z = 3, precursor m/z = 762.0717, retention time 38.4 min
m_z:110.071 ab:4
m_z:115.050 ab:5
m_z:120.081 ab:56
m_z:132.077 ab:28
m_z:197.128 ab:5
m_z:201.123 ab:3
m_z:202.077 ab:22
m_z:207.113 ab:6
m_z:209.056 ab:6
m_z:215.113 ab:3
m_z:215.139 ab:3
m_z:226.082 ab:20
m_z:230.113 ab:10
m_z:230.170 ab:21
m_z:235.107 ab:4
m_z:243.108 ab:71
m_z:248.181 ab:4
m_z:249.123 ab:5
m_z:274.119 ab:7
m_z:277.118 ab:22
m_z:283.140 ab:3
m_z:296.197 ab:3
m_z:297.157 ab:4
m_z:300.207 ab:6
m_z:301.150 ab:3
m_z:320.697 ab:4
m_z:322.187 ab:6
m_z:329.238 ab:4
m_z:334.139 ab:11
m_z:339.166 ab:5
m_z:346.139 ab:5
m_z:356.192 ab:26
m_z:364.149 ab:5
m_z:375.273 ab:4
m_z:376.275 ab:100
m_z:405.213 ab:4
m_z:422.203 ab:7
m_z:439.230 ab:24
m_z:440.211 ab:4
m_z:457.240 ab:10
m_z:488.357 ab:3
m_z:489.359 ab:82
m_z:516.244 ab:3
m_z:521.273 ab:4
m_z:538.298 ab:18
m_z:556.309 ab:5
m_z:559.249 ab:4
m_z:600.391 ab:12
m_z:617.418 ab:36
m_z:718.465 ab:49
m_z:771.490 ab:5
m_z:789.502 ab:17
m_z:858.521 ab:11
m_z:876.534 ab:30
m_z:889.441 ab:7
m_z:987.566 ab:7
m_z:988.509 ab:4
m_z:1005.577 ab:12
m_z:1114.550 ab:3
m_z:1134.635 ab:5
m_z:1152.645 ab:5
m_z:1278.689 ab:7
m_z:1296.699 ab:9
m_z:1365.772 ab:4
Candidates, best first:
1) NQITVFEGVGSFESATQIK[+229.1629] (prob. 0.99)
Mass error: -0.7 ppm | Matched intensity: 85% | Bond coverage: 14 of 18 | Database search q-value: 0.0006 | Neutral mass: 2283.193 Da | Residues the ladder does not order: N1-Q2, F6-G8, G10-S11
What each peak is:
ion	m/z
y1	376.275
y2	489.359
y3	617.418
y4	718.465
y5	789.502
y6	876.534
y7	1005.577
y8	1152.645
y10	1296.699
b2	243.108
b3	356.192
b4	457.240
b5	556.309
b8	889.441
b9	988.509
y3-NH3	600.391
y5-H2O	771.490
y6-H2O	858.521
y7-H2O	987.566
y8-H2O	1134.635
y10-H2O	1278.689
b2-NH3	226.082
b3-NH3	339.166
b4-H2O	439.230
b4-NH3	440.211
b5-H2O	538.298
b11-H2O	1114.550
a2	215.113
internal IT-H2O	197.128
internal TV	201.123
internal SF-CO	207.113
internal IT	215.139
internal TQ	230.113
internal SF	235.107
internal FE-CO	249.123
internal FE	277.118
internal ATQ-H2O	283.140
internal ATQ	301.150
internal FEG	334.139
internal SFE-H2O	346.139
internal SFE	364.149
Imm-F	120.081
whole tag	230.170

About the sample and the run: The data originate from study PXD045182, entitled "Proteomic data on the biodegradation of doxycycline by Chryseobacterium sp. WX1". Sample organism: Chryseobacterium sp. P567. Experimental condition: strain: WX1; material: cells; time: 24 h; medium: doxycycline degradation medium. enzyme=trypsin. Fragmentation: HCD; instrument: Orbitrap Exploris 480.